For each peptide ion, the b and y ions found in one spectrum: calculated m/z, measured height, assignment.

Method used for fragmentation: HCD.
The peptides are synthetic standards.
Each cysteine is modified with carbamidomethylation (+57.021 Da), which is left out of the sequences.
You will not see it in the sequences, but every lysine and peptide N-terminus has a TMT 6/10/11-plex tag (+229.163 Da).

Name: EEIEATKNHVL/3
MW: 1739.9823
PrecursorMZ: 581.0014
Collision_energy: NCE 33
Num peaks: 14
132.1019 2 y1
231.1703 7 y2
359.2128 1 b1
368.2292 4 y3
482.2722 2 y4
488.2554 7 b2
506.3111 2 y7^2
601.3395 7 b3
630.3660 26 b7^2
687.3875 100 b8^2
730.3821 12 b4
755.9169 29 b9^2
801.4192 4 b5
902.4669 1 b6

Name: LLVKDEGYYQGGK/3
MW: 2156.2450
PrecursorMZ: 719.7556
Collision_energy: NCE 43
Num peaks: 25
343.2543 100 b1
376.2757 23 y1
433.2972 21 y2
456.3383 76 b2
456.8360 6 b4^2
490.3187 64 y3
514.3494 44 b5^2
555.4067 33 b3
578.8707 16 b6^2
607.3815 19 b7^2
618.3773 29 y4
688.9131 10 b8^2
770.4448 2 b9^2
781.4406 18 y5
801.9301 2 y10^2
834.4741 2 b10^2
851.4642 3 y11^2
908.0063 2 y12^2
944.5039 5 y6
1001.5254 12 y7
1027.6915 6 b5
1130.5680 5 y8
1213.7556 2 b7
1245.5948 5 y9
1376.8190 2 b8

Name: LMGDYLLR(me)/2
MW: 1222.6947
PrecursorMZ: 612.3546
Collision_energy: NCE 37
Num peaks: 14
189.1346 100 y1
302.2187 3 y2
343.2543 39 b1
415.3027 4 y3
474.2948 15 b2
531.3162 5 b3
578.3661 74 y4
646.3431 92 b4
693.3930 3 y5
750.4145 17 y6
809.4065 67 b5
881.4550 37 y7
922.4905 56 b6
1035.5746 17 b7

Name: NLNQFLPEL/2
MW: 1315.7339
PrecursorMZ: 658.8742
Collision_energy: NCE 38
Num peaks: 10
132.1019 2 y1
261.1445 9 y2
344.2131 21 b1
358.1973 82 y3
457.2972 24 b2
471.2813 3 y4
571.3401 33 b3
699.3987 100 b4
846.4671 80 b5
959.5512 22 b6

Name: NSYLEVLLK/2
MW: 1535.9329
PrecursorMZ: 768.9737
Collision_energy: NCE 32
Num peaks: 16
344.2131 48 b1
376.2757 100 y1
431.2452 43 b2
489.3598 64 y2
594.3085 55 b3
602.4438 66 y3
701.5123 52 y4
707.3926 47 b4
830.5549 47 y5
836.4351 84 b5
935.5035 68 b6
943.6389 34 y6
1048.5876 58 b7
1106.7023 19 y7
1161.6716 31 b8
1193.7343 23 y8

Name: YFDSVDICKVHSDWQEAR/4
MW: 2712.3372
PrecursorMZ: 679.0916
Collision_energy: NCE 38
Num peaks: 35
175.1190 41 y1
246.1561 72 y2
375.1987 12 y3
393.2336 22 b1
495.5984 3 y10^3
503.2572 13 y4
514.7308 22 y8^2
540.3019 18 b2
548.9420 6 y11^3
586.6367 20 y12^3
608.3236 10 b11^3
624.9790 5 y13^3
637.3343 5 b12^3
655.3289 87 b3
675.6766 22 b13^3
689.3365 80 y5
725.3548 9 y16^3
742.3609 100 b4
742.8940 21 y10^2
774.3776 5 y17^3
793.9181 68 b9^2
804.3635 33 y6
822.9094 43 y11^2
823.4034 50 b16^3
841.4293 20 b5
843.4523 47 b10^2
879.4514 16 y12^2
891.3955 83 y7
936.9648 26 y13^2
956.4563 87 b6
986.4990 4 y14^2
1028.4545 34 y8
1069.5403 9 b7
1087.5286 4 y16^2
1127.5228 9 y9

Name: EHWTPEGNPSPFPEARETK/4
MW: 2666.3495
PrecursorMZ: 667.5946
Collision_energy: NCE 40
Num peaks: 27
248.6395 3 b2^2
341.6791 13 b3^2
353.8714 4 y7^3
359.2128 40 b1
376.2757 33 y1
392.2030 16 b4^2
417.2558 27 y5^2
477.3234 9 y2
496.2717 100 b2
530.3034 47 y7^2
603.8376 15 y8^2
606.3660 7 y3
652.3640 97 y9^2
682.3510 38 b3
695.8801 31 y10^2
744.4064 81 y11^2
783.3987 48 b4
801.4279 6 y12^2
829.9386 23 y13^2
833.5042 6 y5
894.4599 5 y14^2
942.9863 14 y15^2
1059.5996 18 y7
1066.5155 5 b7
1206.6680 5 y8
1303.7208 10 y9
1487.8055 5 y11

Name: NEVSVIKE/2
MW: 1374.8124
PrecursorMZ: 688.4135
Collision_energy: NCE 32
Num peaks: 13
344.2131 30 b1
473.2557 95 b2
505.3183 55 y2
572.3242 60 b3
614.8869 92 b7^2
618.4024 55 y3
659.3562 53 b4
717.4708 25 y4
758.4246 69 b5
804.5028 100 y5
871.5087 71 b6
903.5712 73 y6
1032.6139 27 y7

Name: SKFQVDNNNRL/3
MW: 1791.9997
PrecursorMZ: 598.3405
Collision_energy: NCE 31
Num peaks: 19
132.1019 2 y1
288.2030 1 y2
317.2022 4 b1
337.7337 8 b2^2
402.2459 2 y3
411.2679 10 b3^2
475.2972 30 b4^2
516.2889 1 y4
524.8314 17 b5^2
582.3448 100 b6^2
630.3318 45 y5
639.3663 11 b7^2
696.3878 11 b8^2
738.9097 3 y10^2
745.3588 8 y6
753.4092 7 b9^2
844.4272 6 y7
972.4857 2 y8
1119.5542 2 y9

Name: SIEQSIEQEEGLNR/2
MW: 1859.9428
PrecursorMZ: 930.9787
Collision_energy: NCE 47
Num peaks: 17
175.1190 58 y1
289.1619 8 y2
317.2022 100 b1
430.2863 34 b2
459.2674 32 y4
559.3289 56 b3
588.3100 12 y5
687.3875 41 b4
717.3526 3 y6
774.4195 42 b5
845.4112 6 y7
887.5035 7 b6
974.4537 3 y8
1016.5461 8 b7
1087.5378 2 y9
1174.5698 2 y10
1302.6284 2 y11

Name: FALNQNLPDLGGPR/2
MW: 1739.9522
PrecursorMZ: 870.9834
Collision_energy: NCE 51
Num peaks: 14
175.1190 24 y1
272.1717 10 y2
329.1932 7 y3
356.1928 6 y7^2
377.2386 100 b1
386.2146 11 y4
448.2757 77 b2
499.2987 46 y5
561.3598 25 b3
614.3256 2 y6
675.4027 17 b4
711.3784 4 y7
803.4613 5 b5
917.5042 2 b6

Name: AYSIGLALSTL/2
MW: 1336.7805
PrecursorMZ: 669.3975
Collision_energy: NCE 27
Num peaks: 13
132.1019 3 y1
233.1496 39 y2
320.1816 16 y3
433.2657 4 y4
464.2707 4 b2
504.3028 4 y5
551.3027 4 b3
664.3867 13 b4
721.4082 36 b5
834.4922 46 b6
905.5294 100 b7
1018.6135 53 b8
1105.6455 20 b9

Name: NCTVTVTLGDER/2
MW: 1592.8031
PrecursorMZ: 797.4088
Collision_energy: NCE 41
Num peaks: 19
175.1190 47 y1
304.1616 100 y2
344.2131 19 b1
419.1885 2 y3
504.2438 16 b2
589.2940 4 y5
605.2914 27 b3
690.3417 4 y6
704.3599 21 b4
789.4101 4 y7
805.4075 23 b5
890.4578 5 y8
904.4760 7 b6
989.5262 4 y9
1005.5236 4 b7
1090.5739 3 y10
1250.6045 3 y11
1290.6561 1 b10
1419.6987 2 b11

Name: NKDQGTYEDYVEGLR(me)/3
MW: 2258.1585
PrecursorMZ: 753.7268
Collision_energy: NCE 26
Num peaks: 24
189.1346 16 y1
351.2392 3 b2^2
359.2401 18 y3
408.7526 100 b3^2
472.7819 12 b4^2
488.2827 3 y4
501.2926 7 b5^2
551.8165 13 b6^2
587.3511 4 y5
633.3481 12 b7^2
697.8694 14 b8^2
750.4145 24 y6
755.3829 64 b9^2
836.9146 11 b10^2
865.4414 6 y7
886.4488 8 b11^2
950.9701 12 b12^2
958.4836 2 y14^2
979.4808 9 b13^2
994.4840 4 y8
1036.0228 8 b14^2
1157.5474 4 y9
1315.6165 2 y11
1443.6750 11 y12